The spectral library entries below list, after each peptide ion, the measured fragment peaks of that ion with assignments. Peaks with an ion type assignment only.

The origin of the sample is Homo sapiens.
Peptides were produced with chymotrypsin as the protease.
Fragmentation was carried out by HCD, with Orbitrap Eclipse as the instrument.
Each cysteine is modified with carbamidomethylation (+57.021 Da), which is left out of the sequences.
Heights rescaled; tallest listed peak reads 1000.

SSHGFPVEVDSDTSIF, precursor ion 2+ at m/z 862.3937
[120.080, 168] immonium F
[166.085, 143] y1
[169.132, 117] int. PV-CO
[173.127, 223] int. SI-CO
[197.127, 86] int. PV
[199.070, 50] int. DT-H2O
[201.122, 214] int. SI
[203.065, 130] int. DS
[215.101, 78] int. VD
[217.081, 68] int. DT
[229.117, 76] int. VE
[279.169, 258] y2
[286.102, 178] int. SDT-H2O
[294.117, 59] b3-H2O
[300.081, 126] int. DSD-H2O
[304.113, 79] int. SDT
[312.129, 87] b3
[318.092, 93] int. DSD
[326.171, 188] int. PVE
[369.153, 218] b4
[421.195, 199] b8(2+)
[425.237, 91] int. PVEV
[470.731, 100] b9(2+)
[488.225, 267] a5
[498.212, 86] b5-H2O
[516.219, 994] b5
[528.241, 183] b10(2+)
[540.266, 147] int. PVEVD
[571.760, 86] b11(2+)
[613.267, 49] b6
[629.265, 98] b12(2+)
[670.792, 87] b13-H2O(2+)
[679.793, 100] b13(2+)
[684.350, 86] a7
[712.341, 556] b7
[714.316, 198] b14-H2O(2+)
[813.390, 70] a8
[823.376, 49] b8-H2O
[841.384, 1000] b8
[883.408, 50] y8
[922.445, 53] b9-H2O
[940.453, 760] b9
[1055.478, 539] b10
[1142.513, 167] b11
[1257.536, 315] b12
[1340.570, 98] b13-H2O
[1358.598, 106] b13
[1417.617, 53] a14
[1427.605, 838] b14-H2O
[1445.621, 270] b14
Confidence: 0.99

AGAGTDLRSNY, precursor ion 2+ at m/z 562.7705
[129.065, 395] b2
[136.075, 245] immonium Y
[182.081, 117] y1
[186.086, 53] int. GAG
[200.103, 192] b3
[239.114, 94] b4-H2O
[340.163, 81] b5-H2O
[454.220, 233] y8-H2O(2+)
[472.252, 54] int. DLRS
[489.735, 74] y9-H2O(2+)
[518.252, 57] y10-H2O(2+)
[539.257, 162] y4
[553.770, 98] prec-H2O(2+)
[586.290, 54] b7
[652.342, 763] y5
[767.370, 609] y6
[868.418, 327] y7
[907.439, 167] y8-H2O
[925.438, 1000] y8
[943.455, 67] b10
[996.473, 221] y9
[1053.492, 137] y10
Confidence: 0.99

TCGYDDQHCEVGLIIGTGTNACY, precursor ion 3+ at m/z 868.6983
[133.043, 344] immonium C(cam)
[136.075, 479] immonium Y
[182.081, 464] y1
[216.098, 157] int. GTG
[262.085, 383] b2
[319.107, 152] b3
[324.101, 256] y2-H2O
[342.112, 1000] y2
[344.155, 260] int. GTNA
[633.712, 159] b10(2+)
[702.742, 132] b12-H2O(2+)
[711.758, 423] b12(2+)
[768.299, 364] b13(2+)
[824.835, 151] b14(2+)
[977.336, 160] b8
[1238.423, 125] a10
[1266.417, 270] b10
[1365.489, 256] b11
[1422.497, 340] b12
[1535.593, 383] b13
[1536.597, 466] b13 isotope
[1648.674, 270] b14
Confidence: 0.99

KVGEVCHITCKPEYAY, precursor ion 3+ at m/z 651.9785
[136.075, 955] immonium Y
[182.080, 1000] y1
[199.109, 273] b4-NH3(2+)
[210.159, 177] b2-H2O
[228.169, 196] b2
[235.106, 254] y2-H2O
[253.117, 260] y2
[286.141, 240] int. VGE
[390.167, 815] int. PEY
[397.183, 193] b7-NH3(2+)
[405.701, 665] b7(2+)
[414.228, 236] b4
[416.189, 191] y3
[461.202, 451] int. PEYA
[513.301, 283] b5
[518.260, 167] int. KPEY
[642.280, 793] y5
[645.980, 170] prec-H2O(3+)
[656.317, 226] b6-NH3
[656.826, 301] b11(2+)
[673.338, 606] b6
[770.380, 362] y6
[810.393, 979] b7
[863.877, 396] y14(2+)
[878.427, 200] b15-NH3(2+)
[913.421, 275] y15(2+)
[923.469, 282] b8
[930.406, 255] y7
[1031.450, 685] y8
[1144.539, 337] y9
[1184.548, 343] b10
[1281.580, 194] y10
Confidence: 0.99